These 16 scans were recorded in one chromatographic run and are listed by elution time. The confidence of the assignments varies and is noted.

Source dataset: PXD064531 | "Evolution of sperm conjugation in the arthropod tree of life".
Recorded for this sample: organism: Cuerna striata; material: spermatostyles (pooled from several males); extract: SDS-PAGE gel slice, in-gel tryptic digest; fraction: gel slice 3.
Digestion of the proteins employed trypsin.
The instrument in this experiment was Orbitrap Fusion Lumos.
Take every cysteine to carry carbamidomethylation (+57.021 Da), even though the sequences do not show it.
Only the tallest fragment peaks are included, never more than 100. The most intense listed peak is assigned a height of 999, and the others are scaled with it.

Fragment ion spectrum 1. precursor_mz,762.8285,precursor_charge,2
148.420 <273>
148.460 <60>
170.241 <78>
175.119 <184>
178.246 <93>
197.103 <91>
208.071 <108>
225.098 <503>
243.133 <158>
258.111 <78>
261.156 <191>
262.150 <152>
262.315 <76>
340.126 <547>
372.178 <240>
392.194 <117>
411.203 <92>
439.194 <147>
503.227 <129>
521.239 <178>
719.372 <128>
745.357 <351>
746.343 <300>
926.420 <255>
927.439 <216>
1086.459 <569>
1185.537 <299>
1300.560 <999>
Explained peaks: 175.119: y1, 197.103: a2, 225.098: b2, 340.126: b3, 439.194: b4, 745.357: y8-18, 746.343: y8-17, 1086.459: y10, 1185.537: y11, 1300.560: y12
Interpretation: SHDVCYTSAGTGNR - good
PTMs: only the fixed ones
Stretches of unproven order: S1-H2, C5-N13

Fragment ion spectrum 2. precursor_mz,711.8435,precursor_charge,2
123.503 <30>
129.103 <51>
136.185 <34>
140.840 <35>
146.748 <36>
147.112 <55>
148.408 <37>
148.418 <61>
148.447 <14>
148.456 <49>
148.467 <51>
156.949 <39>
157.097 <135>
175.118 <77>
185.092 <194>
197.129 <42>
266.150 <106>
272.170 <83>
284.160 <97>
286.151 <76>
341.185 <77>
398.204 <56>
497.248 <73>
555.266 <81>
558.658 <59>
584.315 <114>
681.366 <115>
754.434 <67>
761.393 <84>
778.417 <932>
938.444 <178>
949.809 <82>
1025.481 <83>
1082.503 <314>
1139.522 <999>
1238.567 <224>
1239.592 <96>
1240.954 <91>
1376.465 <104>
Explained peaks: 157.097: a2, 175.118: y1, 185.092: b2, 197.129: PV internal, 266.150: b3-18, 284.160: b3, 341.185: b4, 398.204: b5, 584.315: y6, 681.366: y7, 761.393: y8-17, 778.417: y8, 938.444: y9, 1025.481: y10, 1082.503: y11, 1139.522: y12
Interpretation: SPVGGSCPPPAGPSR - firm
PTMs: only the fixed ones
Stretches of unproven order: S1-P2, P10-S14

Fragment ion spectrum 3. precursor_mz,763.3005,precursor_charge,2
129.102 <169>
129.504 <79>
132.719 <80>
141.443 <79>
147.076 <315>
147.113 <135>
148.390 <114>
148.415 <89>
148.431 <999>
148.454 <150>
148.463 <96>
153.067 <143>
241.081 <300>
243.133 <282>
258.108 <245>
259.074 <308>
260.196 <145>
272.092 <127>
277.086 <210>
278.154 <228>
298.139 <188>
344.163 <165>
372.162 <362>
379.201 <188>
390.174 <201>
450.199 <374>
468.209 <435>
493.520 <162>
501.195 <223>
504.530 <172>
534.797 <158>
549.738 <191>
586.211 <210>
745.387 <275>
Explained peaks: 147.076: y2, 258.108: y3-18, 259.074: b2-18, 277.086: b2, 372.162: b3-18, 390.174: b3, 501.195: b4-18
Interpretation: EM[Oxidation]LEQSGSNEEEGA - tentative

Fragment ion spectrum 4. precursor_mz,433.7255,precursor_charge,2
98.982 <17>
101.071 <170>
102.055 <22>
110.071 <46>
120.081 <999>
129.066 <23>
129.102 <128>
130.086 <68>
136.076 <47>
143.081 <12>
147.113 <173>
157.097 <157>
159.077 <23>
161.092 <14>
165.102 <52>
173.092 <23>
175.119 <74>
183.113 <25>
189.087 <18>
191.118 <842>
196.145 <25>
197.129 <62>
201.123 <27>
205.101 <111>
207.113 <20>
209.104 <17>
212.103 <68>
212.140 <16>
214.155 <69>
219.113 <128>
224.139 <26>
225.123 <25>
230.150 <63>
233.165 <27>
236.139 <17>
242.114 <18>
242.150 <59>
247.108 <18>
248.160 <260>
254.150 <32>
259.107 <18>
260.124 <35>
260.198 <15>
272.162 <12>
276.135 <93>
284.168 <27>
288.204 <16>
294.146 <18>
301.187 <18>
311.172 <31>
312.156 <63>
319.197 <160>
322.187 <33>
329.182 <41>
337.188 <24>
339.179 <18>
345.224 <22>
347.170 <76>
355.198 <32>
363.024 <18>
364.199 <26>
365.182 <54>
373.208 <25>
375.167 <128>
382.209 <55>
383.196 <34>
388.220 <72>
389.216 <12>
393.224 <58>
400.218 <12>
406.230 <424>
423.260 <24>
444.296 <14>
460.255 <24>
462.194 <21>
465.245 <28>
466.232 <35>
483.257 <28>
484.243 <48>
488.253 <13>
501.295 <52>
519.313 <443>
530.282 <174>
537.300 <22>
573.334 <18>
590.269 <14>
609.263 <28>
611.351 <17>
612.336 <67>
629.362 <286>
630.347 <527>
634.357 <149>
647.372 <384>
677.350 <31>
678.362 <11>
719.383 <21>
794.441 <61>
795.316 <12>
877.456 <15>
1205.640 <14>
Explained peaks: 129.102: y1-18, 130.086: y1-17, 136.076: immonium Y, 147.113: y1, 205.101: a2, 260.198: y2, 383.196: y6^2, 406.230: y3-17, 423.260: y3, 537.300: y4, 634.357: y5
Interpretation: TMPNYIK - good
PTMs: none
Stretches of unproven order: none
Looks chimeric with: AFQLSATK, charge 2, m/z 433.24; its peaks: 219.113: b2, 248.160: y2, 319.197: y3, 347.170: b3, 460.255: b4, 519.313: y5, 647.372: y6, 794.441: y7

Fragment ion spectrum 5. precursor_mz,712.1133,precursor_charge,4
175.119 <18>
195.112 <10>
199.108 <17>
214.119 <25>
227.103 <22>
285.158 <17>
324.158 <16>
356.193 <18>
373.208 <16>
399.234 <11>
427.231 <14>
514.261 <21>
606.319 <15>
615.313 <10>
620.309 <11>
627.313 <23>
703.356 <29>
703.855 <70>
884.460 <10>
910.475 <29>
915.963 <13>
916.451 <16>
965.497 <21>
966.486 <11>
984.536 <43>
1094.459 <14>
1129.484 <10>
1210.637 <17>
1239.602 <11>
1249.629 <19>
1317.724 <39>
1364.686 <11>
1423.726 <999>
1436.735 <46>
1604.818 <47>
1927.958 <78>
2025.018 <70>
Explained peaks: 214.119: b3, 285.158: b4, 324.158: EPP internal, 356.193: b5, 373.208: y3, 399.234: a6, 427.231: b6, 615.313: PPPPPE internal, 627.313: b8, 915.963: y16^2, 984.536: y8, 1210.637: y10, 1436.735: y12, 1604.818: y14, 1927.958: y17, 2025.018: y18
Interpretation: AAAAAAAEPPPPPEPAPEPEPEKKEPEK - good
PTMs: none
Stretches of unproven order: A7-E8, P13-E14, P15-A16, P17-E18, P19-E20, P21-E25, P26-K28

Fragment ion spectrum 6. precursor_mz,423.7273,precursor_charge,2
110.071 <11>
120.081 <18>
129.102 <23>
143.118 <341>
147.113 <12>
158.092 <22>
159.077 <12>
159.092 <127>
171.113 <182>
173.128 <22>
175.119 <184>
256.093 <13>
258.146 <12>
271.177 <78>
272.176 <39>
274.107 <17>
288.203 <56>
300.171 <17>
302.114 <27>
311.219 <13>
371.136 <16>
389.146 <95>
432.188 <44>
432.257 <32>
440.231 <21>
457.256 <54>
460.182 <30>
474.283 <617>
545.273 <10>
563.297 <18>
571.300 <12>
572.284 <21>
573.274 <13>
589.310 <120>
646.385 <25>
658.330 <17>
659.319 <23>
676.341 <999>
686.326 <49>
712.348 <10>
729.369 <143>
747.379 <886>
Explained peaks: 143.118: a2, 158.092: y1-17, 159.077: AS internal, 159.092: immonium W, 171.113: b2, 175.119: y1, 258.146: b3, 271.177: y2-17, 272.176: WI-28 internal, 288.203: y2, 300.171: WI internal, 302.114: DW internal, 371.136: SDW-18 internal, 389.146: SDW internal, 457.256: y3-17, 460.182: ASDW internal, 474.283: y3, 571.300: y4-18, 572.284: y4-17, 589.310: y4, 658.330: y5-18, 659.319: y5-17, 676.341: y5, 729.369: y6-18, 747.379: y6
Interpretation: VASDWIR - firm
PTMs: none
Stretches of unproven order: none

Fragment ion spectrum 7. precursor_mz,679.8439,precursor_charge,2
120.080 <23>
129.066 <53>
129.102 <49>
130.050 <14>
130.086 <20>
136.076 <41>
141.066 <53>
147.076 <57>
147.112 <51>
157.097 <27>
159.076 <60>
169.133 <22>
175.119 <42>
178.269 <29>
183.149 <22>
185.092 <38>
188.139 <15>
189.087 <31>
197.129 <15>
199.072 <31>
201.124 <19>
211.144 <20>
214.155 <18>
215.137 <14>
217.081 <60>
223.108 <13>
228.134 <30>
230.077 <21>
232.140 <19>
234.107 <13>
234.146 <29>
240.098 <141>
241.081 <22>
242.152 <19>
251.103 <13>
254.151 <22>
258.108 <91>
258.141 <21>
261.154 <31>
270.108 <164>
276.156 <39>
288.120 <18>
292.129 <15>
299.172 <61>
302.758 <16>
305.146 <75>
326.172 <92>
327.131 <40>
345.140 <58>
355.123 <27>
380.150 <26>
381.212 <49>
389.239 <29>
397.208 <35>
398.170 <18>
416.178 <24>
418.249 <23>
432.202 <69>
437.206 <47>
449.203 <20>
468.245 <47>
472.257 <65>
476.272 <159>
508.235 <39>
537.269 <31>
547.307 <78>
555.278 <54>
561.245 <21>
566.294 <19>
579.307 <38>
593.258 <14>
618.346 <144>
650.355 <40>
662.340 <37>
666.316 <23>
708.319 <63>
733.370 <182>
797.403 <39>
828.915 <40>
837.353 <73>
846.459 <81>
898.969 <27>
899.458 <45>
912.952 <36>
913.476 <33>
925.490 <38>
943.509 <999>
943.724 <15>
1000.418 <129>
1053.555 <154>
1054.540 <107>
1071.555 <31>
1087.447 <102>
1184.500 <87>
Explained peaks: 129.102: y1-18, 130.086: y1-17, 141.066: b2-18, 147.112: y1, 159.076: b2, 183.149: PL-28 internal, 189.087: SE-28 internal, 199.072: SE-18 internal, 201.124: SL internal, 211.144: PL internal, 217.081: SE internal, 240.098: EQ-18 internal, 258.108: EQ internal, 258.141: y2-18, 270.108: b3-18, 276.156: y2, 288.120: b3, 326.172: PLD internal, 327.131: SEQ-18 internal, 345.140: SEQ internal, 389.239: y3, 397.208: PLDA internal, 398.170: b4-18, 416.178: b4, 468.245: EQPL internal, 472.257: y9^2, 476.272: y4, 547.307: y5, 555.278: PLDAAS internal, 618.346: y6, 733.370: y7, 846.459: y8, 925.490: y9-18, 943.509: y9, 1053.555: y10-18, 1054.540: y10-17, 1071.555: y10
Interpretation: ASEQPLDAASLEK - firm
PTMs: none
Stretches of unproven order: A1-S2
Looks chimeric with: SSPSYEFEPCR, charge 2, m/z 679.79; its peaks: 175.119: y1, 432.202: y3, 561.245: y4, 837.353: y6, 1000.418: y7, 1087.447: y8, 1184.500: y9

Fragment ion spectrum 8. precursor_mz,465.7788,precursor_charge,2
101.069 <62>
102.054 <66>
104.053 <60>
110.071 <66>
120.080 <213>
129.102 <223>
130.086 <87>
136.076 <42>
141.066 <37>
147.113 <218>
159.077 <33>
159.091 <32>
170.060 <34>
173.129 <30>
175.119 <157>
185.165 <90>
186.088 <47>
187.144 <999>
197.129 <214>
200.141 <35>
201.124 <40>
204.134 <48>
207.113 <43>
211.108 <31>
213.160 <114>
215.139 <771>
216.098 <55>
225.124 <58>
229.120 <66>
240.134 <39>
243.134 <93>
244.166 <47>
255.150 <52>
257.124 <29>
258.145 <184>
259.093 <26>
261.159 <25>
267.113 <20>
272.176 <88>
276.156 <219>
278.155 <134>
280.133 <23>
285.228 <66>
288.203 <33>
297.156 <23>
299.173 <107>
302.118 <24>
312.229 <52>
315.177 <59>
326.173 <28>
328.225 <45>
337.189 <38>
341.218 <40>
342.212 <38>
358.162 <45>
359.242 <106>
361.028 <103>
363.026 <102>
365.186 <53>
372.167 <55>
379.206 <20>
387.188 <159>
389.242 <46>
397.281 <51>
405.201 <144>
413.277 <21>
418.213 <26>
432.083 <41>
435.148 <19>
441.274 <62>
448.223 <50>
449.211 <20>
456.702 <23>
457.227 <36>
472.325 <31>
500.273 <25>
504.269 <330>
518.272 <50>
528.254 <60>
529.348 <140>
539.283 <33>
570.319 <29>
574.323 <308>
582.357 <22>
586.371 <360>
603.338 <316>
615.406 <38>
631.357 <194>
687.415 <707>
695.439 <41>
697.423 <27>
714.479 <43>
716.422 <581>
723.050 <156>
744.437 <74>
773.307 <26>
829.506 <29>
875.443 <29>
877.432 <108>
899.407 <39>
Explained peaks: 102.054: immonium E, 129.102: y1-18, 130.086: y1-17, 147.113: y1, 185.165: LV-28 internal, 187.144: a2, 197.129: b2-18, 201.124: VE-28 internal, 211.108: VE-18 internal, 213.160: LV internal, 215.139: b2, 229.120: VE internal, 258.145: y2-18, 259.093: EE internal, 276.156: y2, 312.229: LVV internal, 328.225: b3, 358.162: VEE internal, 387.188: y3-18, 405.201: y3, 441.274: LVVE internal, 504.269: y4, 603.338: y5, 716.422: y6, 829.506: y7
Interpretation: TLLVVEEK - firm
PTMs: none
Stretches of unproven order: none
Looks chimeric with: ELTGGIALR, charge 2, m/z 465.27; its peaks: 175.119: y1, 243.134: b2, 288.203: y2, 359.242: y3, 472.325: y4, 529.348: y5, 586.371: y6, 687.415: y7

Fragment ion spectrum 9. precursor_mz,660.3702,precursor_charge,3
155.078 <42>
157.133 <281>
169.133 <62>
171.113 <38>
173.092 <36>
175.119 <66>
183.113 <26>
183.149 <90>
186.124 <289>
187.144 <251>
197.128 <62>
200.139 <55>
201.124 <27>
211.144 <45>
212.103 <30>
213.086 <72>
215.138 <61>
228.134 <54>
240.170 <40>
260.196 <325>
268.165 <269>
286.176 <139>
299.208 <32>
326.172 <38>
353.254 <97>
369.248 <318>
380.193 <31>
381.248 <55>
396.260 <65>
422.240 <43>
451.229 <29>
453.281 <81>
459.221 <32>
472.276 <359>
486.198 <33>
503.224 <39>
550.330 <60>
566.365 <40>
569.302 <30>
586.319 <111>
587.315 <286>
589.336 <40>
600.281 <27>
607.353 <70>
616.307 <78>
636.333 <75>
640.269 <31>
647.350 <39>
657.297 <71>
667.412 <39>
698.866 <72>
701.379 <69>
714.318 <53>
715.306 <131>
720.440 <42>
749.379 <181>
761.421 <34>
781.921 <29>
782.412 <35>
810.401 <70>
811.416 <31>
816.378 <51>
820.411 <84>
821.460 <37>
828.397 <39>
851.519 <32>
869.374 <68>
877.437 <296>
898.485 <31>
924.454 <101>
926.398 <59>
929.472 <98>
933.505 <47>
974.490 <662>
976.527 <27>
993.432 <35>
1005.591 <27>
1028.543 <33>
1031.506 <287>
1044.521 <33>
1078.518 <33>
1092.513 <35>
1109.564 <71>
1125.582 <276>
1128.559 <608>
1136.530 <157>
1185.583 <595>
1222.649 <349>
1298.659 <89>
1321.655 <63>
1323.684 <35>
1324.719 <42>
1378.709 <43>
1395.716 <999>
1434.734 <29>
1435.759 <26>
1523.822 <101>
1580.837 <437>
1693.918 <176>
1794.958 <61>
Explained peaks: 157.133: a2, 171.113: IG internal, 173.092: AT internal, 183.149: PL-28 internal, 186.124: GK internal, 187.144: TI-28 internal, 197.128: TI-18 internal, 211.144: PL internal, 212.103: NP internal, 213.086: PD internal, 215.138: TI internal, 260.196: y2, 268.165: b3-18, 286.176: b3, 299.208: IGK internal, 326.172: PDL internal, 380.193: PGPGA internal, 381.248: b4-18, 396.260: IGKP internal, 422.240: PLGPG internal, 472.276: y4, 503.224: PGAYN internal, 566.365: b6-18, 569.302: y5-17, 586.319: y5, 607.353: b14-17^2, 749.379: y6, 781.921: y16-18^2, 782.412: y16-17^2, 820.411: y7, 851.519: b9, 877.437: y8, 933.505: y19^2, 974.490: y9, 1005.591: b11, 1031.506: y10, 1128.559: y11, 1185.583: y12, 1298.659: y13, 1378.709: y14-17, 1395.716: y14, 1523.822: y15, 1580.837: y16, 1693.918: y17, 1794.958: y18
Interpretation: LATIGKPLGPGPGAYNPDLK - firm
PTMs: none
Stretches of unproven order: P17-D18, L19-K20

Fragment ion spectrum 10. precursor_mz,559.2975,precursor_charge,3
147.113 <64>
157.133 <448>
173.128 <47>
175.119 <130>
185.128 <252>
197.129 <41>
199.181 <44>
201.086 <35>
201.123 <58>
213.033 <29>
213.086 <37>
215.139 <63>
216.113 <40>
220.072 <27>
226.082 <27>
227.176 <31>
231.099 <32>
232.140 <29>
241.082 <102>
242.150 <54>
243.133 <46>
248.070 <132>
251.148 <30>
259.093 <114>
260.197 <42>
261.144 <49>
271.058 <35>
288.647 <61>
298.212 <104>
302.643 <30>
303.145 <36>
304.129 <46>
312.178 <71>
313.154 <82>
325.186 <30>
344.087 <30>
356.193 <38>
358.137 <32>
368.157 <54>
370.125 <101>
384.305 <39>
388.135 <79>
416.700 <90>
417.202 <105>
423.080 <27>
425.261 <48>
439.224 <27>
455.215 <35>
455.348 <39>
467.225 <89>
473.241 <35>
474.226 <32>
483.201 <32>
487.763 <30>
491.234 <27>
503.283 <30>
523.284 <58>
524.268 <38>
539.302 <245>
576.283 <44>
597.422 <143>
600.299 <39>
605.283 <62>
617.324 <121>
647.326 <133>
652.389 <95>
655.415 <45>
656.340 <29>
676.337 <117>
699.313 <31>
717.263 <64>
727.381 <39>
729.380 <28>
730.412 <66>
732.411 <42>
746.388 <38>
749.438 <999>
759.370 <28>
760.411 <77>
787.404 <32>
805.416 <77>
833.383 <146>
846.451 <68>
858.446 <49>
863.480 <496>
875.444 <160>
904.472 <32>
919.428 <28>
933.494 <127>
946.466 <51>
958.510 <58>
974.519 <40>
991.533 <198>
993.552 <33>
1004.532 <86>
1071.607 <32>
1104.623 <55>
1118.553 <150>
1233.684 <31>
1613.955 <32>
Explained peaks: 157.133: a2, 175.119: y1, 185.128: b2, 215.139: LE-28 internal, 231.099: EE-28 internal, 241.082: EE-18 internal, 242.150: LQ internal, 243.133: LE internal, 251.148: IH internal, 259.093: EE internal, 312.178: y2, 325.186: NPL internal, 356.193: LQN internal, 370.125: EEE-18 internal, 388.135: EEE internal, 425.261: y3, 487.763: y8-17^2, 539.302: y4, 652.389: y5, 732.411: y6-17, 746.388: y12^2, 749.438: y6, 846.451: y7-17, 863.480: y7, 974.519: y8-17, 991.533: y8, 1104.623: y9
Interpretation: ALEEELQNPLNIHR - firm
PTMs: none
Stretches of unproven order: A1-L2

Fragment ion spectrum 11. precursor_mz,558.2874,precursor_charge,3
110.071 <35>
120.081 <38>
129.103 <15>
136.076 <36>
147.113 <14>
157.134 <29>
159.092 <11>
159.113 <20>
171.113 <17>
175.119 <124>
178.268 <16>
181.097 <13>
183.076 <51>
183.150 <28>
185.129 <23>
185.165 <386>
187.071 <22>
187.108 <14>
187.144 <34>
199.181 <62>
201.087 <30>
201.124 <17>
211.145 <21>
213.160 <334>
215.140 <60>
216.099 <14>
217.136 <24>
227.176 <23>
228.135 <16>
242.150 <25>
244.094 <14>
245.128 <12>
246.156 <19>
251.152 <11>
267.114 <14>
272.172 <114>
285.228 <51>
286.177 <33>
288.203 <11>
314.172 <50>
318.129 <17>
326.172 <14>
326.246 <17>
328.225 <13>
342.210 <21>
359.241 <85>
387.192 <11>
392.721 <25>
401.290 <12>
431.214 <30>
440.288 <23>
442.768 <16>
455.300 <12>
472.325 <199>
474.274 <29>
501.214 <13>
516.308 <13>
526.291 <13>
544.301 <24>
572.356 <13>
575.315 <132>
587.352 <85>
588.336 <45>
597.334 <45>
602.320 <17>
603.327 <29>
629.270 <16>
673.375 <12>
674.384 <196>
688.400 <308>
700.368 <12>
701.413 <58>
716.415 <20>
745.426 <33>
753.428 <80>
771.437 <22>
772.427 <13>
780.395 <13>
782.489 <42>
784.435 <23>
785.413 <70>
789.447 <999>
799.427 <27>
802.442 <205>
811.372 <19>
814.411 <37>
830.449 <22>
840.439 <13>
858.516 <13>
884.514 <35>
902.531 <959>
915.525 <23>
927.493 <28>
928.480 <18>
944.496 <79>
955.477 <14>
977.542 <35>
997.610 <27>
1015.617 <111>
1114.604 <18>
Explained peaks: 110.071: immonium H, 136.076: immonium Y, 175.119: y1, 288.203: y2, 401.290: y3, 516.308: y4, 700.368: y12^2, 780.395: y13^2, 977.542: y8, 1114.604: y9
Interpretation: ICGDIHGQYLDLLR - good
PTMs: only the fixed ones
Stretches of unproven order: G3-I5, G7-L10
Looks chimeric with: VLITTDLLAR, charge 2, m/z 557.85; its peaks: 213.160: b2, 246.156: y2, 326.246: b3, 359.241: y3, 472.325: y4, 587.352: y5, 688.400: y6, 789.447: y7, 902.531: y8, 1015.617: y9

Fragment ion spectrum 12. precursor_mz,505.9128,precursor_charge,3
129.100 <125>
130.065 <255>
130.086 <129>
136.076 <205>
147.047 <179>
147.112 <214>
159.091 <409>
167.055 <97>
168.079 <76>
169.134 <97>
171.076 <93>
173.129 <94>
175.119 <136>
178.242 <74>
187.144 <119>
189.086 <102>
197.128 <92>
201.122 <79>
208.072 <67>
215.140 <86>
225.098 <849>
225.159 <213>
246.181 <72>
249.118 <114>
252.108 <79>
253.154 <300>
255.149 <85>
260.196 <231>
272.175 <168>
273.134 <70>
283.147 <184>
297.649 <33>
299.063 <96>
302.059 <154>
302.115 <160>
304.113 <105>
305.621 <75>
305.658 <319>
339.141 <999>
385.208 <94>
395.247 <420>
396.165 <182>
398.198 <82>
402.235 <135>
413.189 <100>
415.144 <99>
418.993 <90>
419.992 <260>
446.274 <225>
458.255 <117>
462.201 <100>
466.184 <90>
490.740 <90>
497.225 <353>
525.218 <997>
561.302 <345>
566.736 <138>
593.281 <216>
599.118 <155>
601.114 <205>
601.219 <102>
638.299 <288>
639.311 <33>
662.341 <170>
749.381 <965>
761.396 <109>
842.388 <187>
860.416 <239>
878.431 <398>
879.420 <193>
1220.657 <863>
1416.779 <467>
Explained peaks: 129.100: y1-18, 130.086: y1-17, 147.112: y1, 159.091: immonium W, 171.076: ST-18 internal, 189.086: ST internal, 225.098: b2, 252.108: HN internal, 260.196: y2, 302.115: DW internal, 304.113: STD internal, 339.141: b3, 446.274: y3, 497.225: a4, 525.218: b4, 561.302: y4, 638.299: b5, 749.381: y6, 860.416: y7-18, 878.431: y7
Interpretation: SHNWLESTDWLK - firm
PTMs: none
Stretches of unproven order: S1-H2, S7-T8

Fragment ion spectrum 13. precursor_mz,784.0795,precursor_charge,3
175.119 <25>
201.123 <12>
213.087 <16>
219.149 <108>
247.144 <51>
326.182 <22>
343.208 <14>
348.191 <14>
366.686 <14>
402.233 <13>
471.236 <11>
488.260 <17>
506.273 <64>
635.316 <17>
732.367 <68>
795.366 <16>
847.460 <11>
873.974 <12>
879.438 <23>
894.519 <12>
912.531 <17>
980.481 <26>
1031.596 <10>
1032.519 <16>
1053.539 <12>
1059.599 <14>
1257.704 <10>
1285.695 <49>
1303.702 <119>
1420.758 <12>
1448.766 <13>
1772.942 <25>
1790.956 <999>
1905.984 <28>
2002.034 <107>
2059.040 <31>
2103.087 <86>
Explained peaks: 175.119: y1, 201.123: VT internal, 213.087: PD internal, 219.149: a2, 247.144: b2, 326.182: y3-17, 343.208: y3, 348.191: b3, 366.686: y6^2, 488.260: y4-18, 506.273: y4, 635.316: y5, 732.367: y6, 847.460: y14^2, 879.438: y7, 980.481: y8, 1285.695: y11-18, 1303.702: y11, 1772.942: y15-18, 1790.956: y15, 1905.984: y16
Interpretation: FVTPDPAYRPLITFPEYPAR - firm
PTMs: none
Stretches of unproven order: F1-V2, A7-R9, P10-I12, P18-A19

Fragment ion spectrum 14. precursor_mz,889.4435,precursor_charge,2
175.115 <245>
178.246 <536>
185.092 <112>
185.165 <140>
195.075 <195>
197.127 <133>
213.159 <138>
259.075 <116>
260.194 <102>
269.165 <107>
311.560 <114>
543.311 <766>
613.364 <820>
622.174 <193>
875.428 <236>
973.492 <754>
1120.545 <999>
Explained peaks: 185.165: a2, 213.159: b2, 613.364: y5, 973.492: y9, 1120.545: y10
Interpretation: LVGDCLFSGTDPILDR - good
PTMs: only the fixed ones
Stretches of unproven order: L1-V2, G3-L6, S8-D11, P12-R16

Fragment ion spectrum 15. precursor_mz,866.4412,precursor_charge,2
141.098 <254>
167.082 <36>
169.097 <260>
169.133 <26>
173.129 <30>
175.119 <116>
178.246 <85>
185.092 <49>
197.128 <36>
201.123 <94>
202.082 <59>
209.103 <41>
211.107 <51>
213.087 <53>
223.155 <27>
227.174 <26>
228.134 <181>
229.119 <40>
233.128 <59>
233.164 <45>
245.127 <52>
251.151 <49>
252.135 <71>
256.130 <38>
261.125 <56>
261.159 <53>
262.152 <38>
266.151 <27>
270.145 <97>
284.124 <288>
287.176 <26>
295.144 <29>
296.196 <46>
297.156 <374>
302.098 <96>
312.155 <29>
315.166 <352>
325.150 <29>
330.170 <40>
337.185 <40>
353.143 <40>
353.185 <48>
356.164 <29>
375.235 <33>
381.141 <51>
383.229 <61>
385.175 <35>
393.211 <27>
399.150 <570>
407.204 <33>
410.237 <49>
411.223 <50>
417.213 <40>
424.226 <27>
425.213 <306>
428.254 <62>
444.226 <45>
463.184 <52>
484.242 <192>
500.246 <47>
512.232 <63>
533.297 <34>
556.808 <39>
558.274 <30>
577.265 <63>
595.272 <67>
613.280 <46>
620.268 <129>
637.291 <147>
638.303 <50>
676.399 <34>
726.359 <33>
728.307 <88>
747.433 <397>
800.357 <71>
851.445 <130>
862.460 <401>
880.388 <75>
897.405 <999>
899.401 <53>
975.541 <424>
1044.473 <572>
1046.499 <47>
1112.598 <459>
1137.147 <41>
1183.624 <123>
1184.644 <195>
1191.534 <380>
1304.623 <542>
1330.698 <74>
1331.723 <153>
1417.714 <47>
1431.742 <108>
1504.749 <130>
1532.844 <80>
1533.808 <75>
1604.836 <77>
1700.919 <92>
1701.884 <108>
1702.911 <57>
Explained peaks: 173.129: SI-28 internal, 175.119: y1, 185.092: PD-28 internal, 201.123: SI internal, 202.082: NS internal, 211.107: b2-17, 213.087: PD internal, 227.174: IL internal, 228.134: b2, 233.128: PY-28 internal, 233.164: LF-28 internal, 245.127: y2-17, 261.125: PY internal, 261.159: LF internal, 262.152: y2, 287.176: a3, 295.144: FF internal, 297.156: b3-18, 315.166: b3, 407.204: y3-18, 410.237: b4-18, 411.223: b4-17, 425.213: y3, 428.254: b4, 463.184: PDYS internal, 620.268: y5-17, 637.291: y5, 800.357: y6, 880.388: y7-17, 897.405: y7, 1044.473: y8, 1191.534: y9, 1304.623: y10, 1417.714: y11, 1504.749: y12
Interpretation: INSILFFPYPDYSR - firm
PTMs: none
Stretches of unproven order: I1-N2, P10-D11

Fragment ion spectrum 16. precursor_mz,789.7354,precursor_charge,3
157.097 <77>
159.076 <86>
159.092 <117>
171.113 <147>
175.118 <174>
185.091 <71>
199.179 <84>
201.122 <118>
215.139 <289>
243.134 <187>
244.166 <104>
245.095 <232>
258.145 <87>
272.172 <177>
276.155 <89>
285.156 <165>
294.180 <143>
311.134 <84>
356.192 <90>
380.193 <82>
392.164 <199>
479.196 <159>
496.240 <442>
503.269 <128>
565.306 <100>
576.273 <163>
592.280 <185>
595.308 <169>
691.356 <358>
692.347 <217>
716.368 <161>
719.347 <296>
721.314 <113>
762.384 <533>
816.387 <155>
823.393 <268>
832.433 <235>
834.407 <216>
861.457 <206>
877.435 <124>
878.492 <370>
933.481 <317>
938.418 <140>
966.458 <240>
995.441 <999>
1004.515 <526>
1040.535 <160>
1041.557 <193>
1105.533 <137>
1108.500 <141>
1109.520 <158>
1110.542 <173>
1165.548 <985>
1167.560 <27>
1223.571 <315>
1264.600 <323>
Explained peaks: 157.097: VG internal, 171.113: VA internal, 201.122: SL internal, 215.139: a2, 243.134: b2, 245.095: PM[Oxidation] internal, 258.145: y2-18, 276.155: y2, 392.164: PM[Oxidation]F internal, 479.196: PM[Oxidation]FS internal, 496.240: y4, 592.280: PM[Oxidation]FSL internal, 595.308: y5, 721.314: b6, 816.387: b7-18, 823.393: y7, 834.407: b7, 933.481: b8, 938.418: y8, 995.441: y9, 1004.515: b9, 1165.548: y11
Interpretation: LEPM[Oxidation]FSLVAVVGLGDNNVGYEK - firm
PTMs: oxidation on M4
Stretches of unproven order: L1-E2, P3-S6, G12-L13, G19-Y20, E21-K22